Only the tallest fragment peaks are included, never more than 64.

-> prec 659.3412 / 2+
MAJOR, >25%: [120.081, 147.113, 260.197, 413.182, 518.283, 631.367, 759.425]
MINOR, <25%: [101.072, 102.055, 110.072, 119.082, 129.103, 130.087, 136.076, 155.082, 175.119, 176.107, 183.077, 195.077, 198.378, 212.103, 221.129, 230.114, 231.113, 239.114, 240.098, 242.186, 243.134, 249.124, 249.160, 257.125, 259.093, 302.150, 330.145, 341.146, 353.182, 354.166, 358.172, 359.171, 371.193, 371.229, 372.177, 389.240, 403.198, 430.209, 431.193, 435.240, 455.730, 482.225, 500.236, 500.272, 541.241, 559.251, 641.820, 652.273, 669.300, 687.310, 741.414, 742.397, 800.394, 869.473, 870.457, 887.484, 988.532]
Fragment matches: 147.113 is y1; 260.197 is y2; 389.240 is y3; 518.283 is y4; 631.367 is y5; 759.425 is y6; 887.484 is y7; 988.532 is y8; 330.145 is b3; 431.193 is b4; 559.251 is b5; 687.310 is b6; 800.394 is b7; 129.103 is y1-18; 130.087 is y1-17; 242.186 is y2-18; 371.229 is y3-18; 500.272 is y4-18; 741.414 is y6-18; 742.397 is y6-17; 869.473 is y7-18; 870.457 is y7-17; 435.240 is y7-18^2; 413.182 is b4-18; 541.241 is b5-18; 669.300 is b6-18; 302.150 is a3; 212.103 is int(TQ-18); 230.114 is int(TQ); 243.134 is int(IE); 257.125 is int(QQ); 259.093 is int(EE); 353.182 is int(QIE-18); 354.166 is int(IEE-18); 358.172 is int(TQQ); 371.193 is int(QIE); 372.177 is int(IEE); 500.236 is int(QIEE); 101.072 is imm(Q); 102.055 is imm(E)
Putative peptide: [+43.0058]-QASTQQIEELK
P(correct): 0.99
Close rivals: -
Calculated mass: 1316.6572 Da; Error: +8.1 ppm; Matched intensity: 68%; Backbone bonds with an ion: 8 of 10; Protein match: Myosin-8 (MYH8, P13535); Residues: 1309-1319; Residues the ladder does not order: Q1-S3

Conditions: Derived from Homo sapiens. Sample details: strain: HEK293; material: cells; fraction: 08. Proteins were digested with trypsin. Fragmentation mode: HCD.